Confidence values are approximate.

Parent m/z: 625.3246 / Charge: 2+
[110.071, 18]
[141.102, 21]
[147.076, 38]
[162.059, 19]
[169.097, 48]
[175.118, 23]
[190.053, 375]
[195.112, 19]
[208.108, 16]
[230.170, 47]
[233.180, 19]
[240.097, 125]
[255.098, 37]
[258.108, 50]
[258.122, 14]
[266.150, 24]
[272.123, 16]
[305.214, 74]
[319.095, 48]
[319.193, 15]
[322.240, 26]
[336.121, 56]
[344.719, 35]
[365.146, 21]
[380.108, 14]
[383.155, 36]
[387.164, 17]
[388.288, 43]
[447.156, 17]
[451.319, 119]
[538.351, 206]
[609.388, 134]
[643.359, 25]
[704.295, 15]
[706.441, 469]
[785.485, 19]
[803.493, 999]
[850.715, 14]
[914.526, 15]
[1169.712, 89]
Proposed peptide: [Acetyl]-M[Oxidation]EQPPASK[TMTpro] [very strong]
Mods: acetylation on the N-terminus, oxidation on M1 and a TMTpro tag on K8
Chemical formula: C47[13C]7H89N11[15N]2O18S
Theoretical neutral mass: 1248.6345 Da
Error: +0.1 ppm
Backbone bonds with an ion: 7 of 7
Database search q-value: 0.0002
Source protein: Serine/threonine-protein kinase 3 (Stk3, Q9JI10)
Residues: 1-8
Organism: Mus musculus
Order taken from the database: none
Explained peaks:
803.493  y5
706.441  y4
190.053  b1
538.351  y2
609.388  y3
240.097  internal EQ-H2O
451.319  y1
305.214  intact tag
258.108  internal EQ
169.097  internal PA
319.095  b2
255.098  b2-CH4SO
383.155  b3-CH4SO
344.719  y4-H2O++
266.150  internal PPA
141.102  internal PA-CO
785.485  y5-H2O
162.059  a1
195.112  internal PP
447.156  b3
914.526  y6-NH3

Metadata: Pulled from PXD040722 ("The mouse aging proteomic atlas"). Organism of origin: Mus musculus. Experimental condition: strain: C57BL/6J; genotype: wild type; mixed in run: ages 6, 15, 24 and 30 months. The peptides result from digestion with trypsin. Spectra were acquired on Orbitrap Fusion Lumos.